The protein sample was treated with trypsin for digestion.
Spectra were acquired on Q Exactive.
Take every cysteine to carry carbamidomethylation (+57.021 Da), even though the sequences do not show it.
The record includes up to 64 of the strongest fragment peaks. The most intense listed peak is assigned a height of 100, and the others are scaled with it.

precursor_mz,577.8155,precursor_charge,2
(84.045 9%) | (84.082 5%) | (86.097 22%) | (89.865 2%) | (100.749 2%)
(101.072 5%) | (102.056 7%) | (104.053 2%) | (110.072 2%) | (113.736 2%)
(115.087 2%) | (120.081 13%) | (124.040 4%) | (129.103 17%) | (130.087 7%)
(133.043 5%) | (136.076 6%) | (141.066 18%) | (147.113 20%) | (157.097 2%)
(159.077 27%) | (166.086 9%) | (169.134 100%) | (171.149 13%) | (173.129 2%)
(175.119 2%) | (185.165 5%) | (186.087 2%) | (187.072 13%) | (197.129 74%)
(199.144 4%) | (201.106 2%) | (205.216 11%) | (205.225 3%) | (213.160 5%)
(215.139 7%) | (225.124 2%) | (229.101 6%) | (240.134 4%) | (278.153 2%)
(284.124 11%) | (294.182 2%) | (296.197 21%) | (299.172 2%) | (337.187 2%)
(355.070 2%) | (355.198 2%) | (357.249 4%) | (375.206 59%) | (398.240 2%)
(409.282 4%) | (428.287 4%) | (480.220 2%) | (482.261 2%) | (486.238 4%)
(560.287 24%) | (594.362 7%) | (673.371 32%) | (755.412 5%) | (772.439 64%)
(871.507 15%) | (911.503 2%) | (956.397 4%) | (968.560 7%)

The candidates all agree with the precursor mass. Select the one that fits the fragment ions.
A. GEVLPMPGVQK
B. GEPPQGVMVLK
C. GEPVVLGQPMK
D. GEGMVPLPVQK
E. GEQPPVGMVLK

C, i.e. GEPVVLGQPMK.

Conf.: very strong, 99%
Ion assignments: y1 at 147.11; y2 at 278.15; y3 at 375.21; y5 at 560.29; y6 at 673.37; y6²⁺ at 337.19; y7 at 772.44; y8 at 871.51; y9 at 968.56; b2 at 187.07; b3 at 284.12; b5 at 482.26; y1-H2O at 129.10; y1-NH3 at 130.09; y4-NH3 at 486.24; y7-NH3 at 755.41; a2 at 159.08; internal PV-CO at 169.13; internal VV-CO at 171.15; internal VL-CO at 185.17; internal GQ at 186.09; internal PV at 197.13; internal VV at 199.14; internal PM-CO at 201.11; internal VL at 213.16; internal PM at 229.10; internal PVV at 296.20; internal LGQ at 299.17; internal VLGQ at 398.24; internal PVVL at 409.28; internal PVVLGQ at 594.36; Imm-E-H2O at 84.05; Imm-K-NH3 at 84.08; Imm-L/I at 86.10; Imm-Q at 101.07; Imm-E at 102.06; Imm-M at 104.05